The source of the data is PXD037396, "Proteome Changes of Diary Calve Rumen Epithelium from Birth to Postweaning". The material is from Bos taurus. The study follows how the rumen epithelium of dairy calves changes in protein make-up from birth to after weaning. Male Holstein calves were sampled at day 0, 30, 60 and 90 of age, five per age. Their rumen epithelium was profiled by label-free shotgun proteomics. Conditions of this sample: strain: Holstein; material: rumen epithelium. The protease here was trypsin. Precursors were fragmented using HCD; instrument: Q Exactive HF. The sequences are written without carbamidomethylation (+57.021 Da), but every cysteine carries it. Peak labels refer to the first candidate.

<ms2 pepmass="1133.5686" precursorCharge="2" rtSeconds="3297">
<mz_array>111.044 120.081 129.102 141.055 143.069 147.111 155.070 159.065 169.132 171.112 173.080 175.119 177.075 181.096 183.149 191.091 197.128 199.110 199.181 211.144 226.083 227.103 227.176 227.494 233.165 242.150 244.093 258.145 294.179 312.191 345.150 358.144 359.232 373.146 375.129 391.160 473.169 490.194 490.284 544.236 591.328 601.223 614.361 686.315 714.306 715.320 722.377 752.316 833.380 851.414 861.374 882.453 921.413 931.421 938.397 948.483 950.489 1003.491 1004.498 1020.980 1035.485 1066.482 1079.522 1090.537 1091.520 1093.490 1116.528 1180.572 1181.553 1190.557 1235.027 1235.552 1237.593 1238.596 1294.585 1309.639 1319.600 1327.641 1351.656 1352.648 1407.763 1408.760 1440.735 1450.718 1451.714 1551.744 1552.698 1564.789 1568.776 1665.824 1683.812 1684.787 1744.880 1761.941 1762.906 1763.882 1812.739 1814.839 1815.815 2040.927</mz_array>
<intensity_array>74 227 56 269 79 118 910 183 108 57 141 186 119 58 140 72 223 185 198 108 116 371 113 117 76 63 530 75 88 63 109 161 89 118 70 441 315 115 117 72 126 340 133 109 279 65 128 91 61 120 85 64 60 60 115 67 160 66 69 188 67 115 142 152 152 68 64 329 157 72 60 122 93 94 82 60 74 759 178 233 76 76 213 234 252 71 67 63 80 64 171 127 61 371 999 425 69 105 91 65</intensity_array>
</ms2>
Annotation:
y1 +R 175.12
y9 1003.49
y10 +S 1090.54
y11 +F 1237.59
y12 +N(deam) 1352.65
y13 +V 1451.71
y14 +I 1564.79
y15 +T 1665.82
y16 +P 1762.91
b2 +EN 244.09
b3 +F 391.16
y16-H2O 1744.88
b2-H2O 226.08
b3-H2O 373.15
internal IPT-H2O 294.18
internal IPT 312.19
immonium F 120.08
y9 isotope 1004.50
y11 isotope 1238.60
Peptide call: ENFIPTIVN(deam)FSAEEISDAIR - 70%
Observed mass: 2265.123 Da